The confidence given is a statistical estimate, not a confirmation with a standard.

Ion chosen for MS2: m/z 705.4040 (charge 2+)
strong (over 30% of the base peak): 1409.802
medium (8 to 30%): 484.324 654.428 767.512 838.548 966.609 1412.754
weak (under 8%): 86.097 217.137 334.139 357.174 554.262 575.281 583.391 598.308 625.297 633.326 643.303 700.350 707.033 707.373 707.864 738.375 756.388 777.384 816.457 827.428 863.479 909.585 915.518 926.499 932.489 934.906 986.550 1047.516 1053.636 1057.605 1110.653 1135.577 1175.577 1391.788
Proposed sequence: LGEGSGAALAVPVLR [99%]
Mods: none; Calculated monoisotopic mass: 1408.8038 Da; Error: -7.3 ppm; Share of listed intensity explained: 82%; Cleavages seen: 9 of 14; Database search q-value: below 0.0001; From protein: Nicotinate-nucleotide--dimethylbenzimidazole phosphoribosyltransferase (cobT, A0A5E6VKJ6); Neutral mass: 1408.793 Da; Residues whose order the peaks leave open: L1-E3, P12-R15
Fragment annotation: 1409.802 = p+, 838.548 = y8+, 767.512 = y7+, 654.428 = y6+, 484.324 = y4+, 966.609 = y10+, 583.391 = y5+, 1110.653 = y12+, 1053.636 = y11+, 926.499 = b11+, 909.585 = y9+, 756.388 = b9+, 86.097 = immonium L/I, 554.262 = b7-H2O+, 625.297 = b8-H2O+, 357.174 = b4+, 827.428 = b10+, 643.303 = b8+, 738.375 = b9-H2O+

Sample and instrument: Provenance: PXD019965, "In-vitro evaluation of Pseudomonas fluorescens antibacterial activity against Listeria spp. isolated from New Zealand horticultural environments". The origin of the sample is Pseudomonas fluorescens. Sample details: material: cells; medium: BHI broth; time: 24 h growth; extract: whole-cell lysate, tryptic digest. Digest: trypsin. What were the spectra measured on? TripleTOF 6600.